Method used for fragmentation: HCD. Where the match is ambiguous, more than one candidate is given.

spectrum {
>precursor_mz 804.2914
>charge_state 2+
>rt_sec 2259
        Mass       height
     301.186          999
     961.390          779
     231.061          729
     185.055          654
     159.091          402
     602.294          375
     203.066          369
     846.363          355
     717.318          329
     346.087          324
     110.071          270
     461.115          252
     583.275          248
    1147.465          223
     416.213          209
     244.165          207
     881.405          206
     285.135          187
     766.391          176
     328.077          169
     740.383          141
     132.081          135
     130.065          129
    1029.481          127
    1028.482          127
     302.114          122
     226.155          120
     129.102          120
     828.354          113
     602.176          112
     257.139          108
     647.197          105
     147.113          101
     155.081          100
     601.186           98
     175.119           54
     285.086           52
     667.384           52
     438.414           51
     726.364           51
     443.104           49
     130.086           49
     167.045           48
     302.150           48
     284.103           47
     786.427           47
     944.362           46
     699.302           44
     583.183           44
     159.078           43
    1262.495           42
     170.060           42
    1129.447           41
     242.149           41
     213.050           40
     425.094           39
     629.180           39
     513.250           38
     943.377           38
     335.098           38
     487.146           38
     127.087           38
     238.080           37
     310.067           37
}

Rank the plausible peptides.
DDDDWDEDWDGPK
Conf.: near certain, 99%
Runners-up: none

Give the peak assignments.
127.087  internal GP-CO
129.102  y1-H2O
130.086  y1-NH3
147.113  y1
155.081  internal GP
159.091  immonium W
203.066  a2
213.050  b2-H2O
226.155  y2-H2O
231.061  b2
244.165  y2
301.186  y3
302.114  internal DW
328.077  b3-H2O
346.087  b3
416.213  y4
443.104  b4-H2O
461.115  b4
602.294  y5
629.180  b5-H2O
647.197  b5
717.318  y6
828.354  y7-H2O
846.363  y7
943.377  y8-H2O
944.362  y8-NH3
961.390  y8
1147.465  y9
1262.495  y10